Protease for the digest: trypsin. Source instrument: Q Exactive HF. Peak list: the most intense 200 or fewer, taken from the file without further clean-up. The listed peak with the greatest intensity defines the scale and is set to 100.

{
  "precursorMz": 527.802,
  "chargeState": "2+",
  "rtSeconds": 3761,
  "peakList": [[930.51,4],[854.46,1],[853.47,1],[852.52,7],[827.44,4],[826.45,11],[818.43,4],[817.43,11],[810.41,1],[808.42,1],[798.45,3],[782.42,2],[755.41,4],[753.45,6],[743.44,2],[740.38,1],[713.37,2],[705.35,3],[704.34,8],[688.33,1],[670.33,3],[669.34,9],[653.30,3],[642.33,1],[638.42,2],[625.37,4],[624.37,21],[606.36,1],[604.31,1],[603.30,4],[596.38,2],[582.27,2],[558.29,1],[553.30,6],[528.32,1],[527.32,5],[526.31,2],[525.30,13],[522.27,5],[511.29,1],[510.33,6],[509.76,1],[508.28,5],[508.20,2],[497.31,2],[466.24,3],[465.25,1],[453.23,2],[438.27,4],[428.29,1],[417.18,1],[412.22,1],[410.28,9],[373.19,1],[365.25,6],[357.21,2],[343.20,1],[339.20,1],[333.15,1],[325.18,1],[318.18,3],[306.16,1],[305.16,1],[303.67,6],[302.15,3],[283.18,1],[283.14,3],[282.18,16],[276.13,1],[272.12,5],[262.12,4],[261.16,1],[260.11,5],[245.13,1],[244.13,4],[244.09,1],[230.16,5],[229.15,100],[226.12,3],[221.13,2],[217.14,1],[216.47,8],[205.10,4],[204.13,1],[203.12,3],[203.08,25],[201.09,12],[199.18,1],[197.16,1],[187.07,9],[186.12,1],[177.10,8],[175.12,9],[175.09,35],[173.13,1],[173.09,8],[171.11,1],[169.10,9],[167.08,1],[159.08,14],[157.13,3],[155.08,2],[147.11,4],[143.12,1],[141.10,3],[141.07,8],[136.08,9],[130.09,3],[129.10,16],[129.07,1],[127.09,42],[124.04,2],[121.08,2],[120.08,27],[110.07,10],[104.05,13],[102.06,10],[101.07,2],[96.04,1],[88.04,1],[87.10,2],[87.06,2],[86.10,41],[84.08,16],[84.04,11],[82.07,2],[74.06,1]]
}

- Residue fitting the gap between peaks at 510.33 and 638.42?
  Measured gap 128.09 versus residue mass 128.09: a match to lysine (K).

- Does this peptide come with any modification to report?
  No modifications to list.

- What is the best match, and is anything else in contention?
  AMVDKPALPL [0.99]

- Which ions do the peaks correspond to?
  229.15 is y2, 86.10 is immonium L/I, 175.09 is a2, 203.08 is b2, 282.18 is PAL internal, 84.08 is immonium K-17, 104.05 is immonium M, 826.45 is b8, 410.28 is KPAL internal, 852.52 is y8, 753.45 is y7, 510.33 is y5, 230.16 is y2 isotope, 302.15 is b3, 713.37 is b7, 87.10 is immonium L/I isotope, 638.42 is y6, 343.20 is VDK internal, 283.18 is PAL internal isotope, 88.04 is immonium D, 412.22 is DKPA internal, 417.18 is b4, 642.33 is b6